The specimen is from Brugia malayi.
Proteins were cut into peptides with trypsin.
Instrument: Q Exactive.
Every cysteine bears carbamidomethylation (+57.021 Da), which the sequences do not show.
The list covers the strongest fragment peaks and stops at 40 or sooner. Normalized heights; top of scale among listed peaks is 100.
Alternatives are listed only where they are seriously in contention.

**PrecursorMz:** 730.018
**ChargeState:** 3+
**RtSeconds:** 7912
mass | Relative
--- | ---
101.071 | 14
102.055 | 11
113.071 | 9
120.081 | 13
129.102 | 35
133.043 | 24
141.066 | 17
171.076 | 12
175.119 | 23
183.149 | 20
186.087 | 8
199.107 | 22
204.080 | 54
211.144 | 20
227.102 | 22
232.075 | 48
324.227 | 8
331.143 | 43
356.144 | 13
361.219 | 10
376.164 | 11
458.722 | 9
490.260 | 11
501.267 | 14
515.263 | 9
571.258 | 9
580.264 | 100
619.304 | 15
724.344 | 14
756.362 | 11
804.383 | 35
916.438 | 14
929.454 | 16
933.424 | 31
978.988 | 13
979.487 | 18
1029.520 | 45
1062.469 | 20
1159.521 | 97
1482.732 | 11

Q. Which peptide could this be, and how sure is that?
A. CAVCSKPIIPEEGQEESVR
Reliability: 0.99

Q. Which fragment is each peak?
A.
101.071,immonium Q
102.055,immonium E
133.043,a1
175.119,y1
183.149,internal-PI-CO
186.087,internal-GQ
199.107,internal-PE-CO
204.080,a2
211.144,internal-PI
227.102,internal-PE
232.075,b2
324.227,internal-PII
331.143,b3
356.144,internal-PEE
361.219,y3
376.164,internal-CSK
458.722,b8^2
490.260,y4
515.263,b9^2
571.258,y10-H2O^2
580.264,y10^2
619.304,y5
724.344,p-NH3^3
804.383,y7
916.438,b8
929.454,y16^2
933.424,y8
978.988,y17^2
979.487,y17^2 iso1
1029.520,b9
1062.469,y9
1159.521,y10
1482.732,y13

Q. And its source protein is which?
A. BMA-ZYX-1 (Bma-zyx-1, A0A7I4KHH8), residues 135 to 153.

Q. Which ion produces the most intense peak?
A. The peak at m/z 580.264 is assigned to y10^2, which represents the last 10 residues (PEEGQEESVR), charge 2+.

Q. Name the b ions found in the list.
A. b2, b3, b8 and b9.